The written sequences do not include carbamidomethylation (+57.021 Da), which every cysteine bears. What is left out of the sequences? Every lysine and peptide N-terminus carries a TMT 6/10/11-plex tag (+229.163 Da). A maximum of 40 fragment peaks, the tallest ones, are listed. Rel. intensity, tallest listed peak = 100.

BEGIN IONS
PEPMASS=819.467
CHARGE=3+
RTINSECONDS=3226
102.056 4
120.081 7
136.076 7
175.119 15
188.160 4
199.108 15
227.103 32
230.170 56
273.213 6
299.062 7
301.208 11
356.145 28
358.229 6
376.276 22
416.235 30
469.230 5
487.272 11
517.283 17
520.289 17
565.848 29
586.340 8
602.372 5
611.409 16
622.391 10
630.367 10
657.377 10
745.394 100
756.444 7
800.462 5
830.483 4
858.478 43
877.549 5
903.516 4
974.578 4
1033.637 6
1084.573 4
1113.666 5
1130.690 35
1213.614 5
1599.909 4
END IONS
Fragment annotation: y1 +R (175.119) | y4 +PFT (520.289) | y5 +K (877.549) | y7 +GV (1033.637) | y8 +P (1130.690) | y8++ (565.848) | y9++ +L (622.391) | b1 +A (301.208) | b2 +D (416.235) | b3 +T (517.283) | b4 +L (630.367) | b5 +D (745.394) | b6 +L (858.478) | b8 +PE (1084.573) | b9 +E (1213.614) | y8-NH3 (1113.666) | a1 (273.213) | a4 (602.372) | a6 (830.483) | int. PE-CO (199.108) | int. PE (227.103) | int. PEE (356.145) | int. LPEE (469.230) | int. PGVK (611.409) | immonium E (102.056) | immonium F (120.081) | intact tag (230.170)
Sequences that fit:
#1 ADTLDLPEELPGVKPFTR | high
Theoretical neutral mass: 2455.3728 Da; Explained intensity: 84%; Protein match: Methylmalonyl-CoA mutase, mitochondrial (Mmut, P16332); Residues: 74-91; Taxon: Mus musculus; Neutral mass: 2455.379 Da; Order taken from the database: P7-E8, G12-V13, P15-T17

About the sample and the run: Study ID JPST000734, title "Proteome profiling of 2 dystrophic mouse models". The biological material was derived from Mus musculus. Digestion of the proteins employed trypsin. Tandem mass spectra were obtained on Q Exactive by means of HCD fragmentation.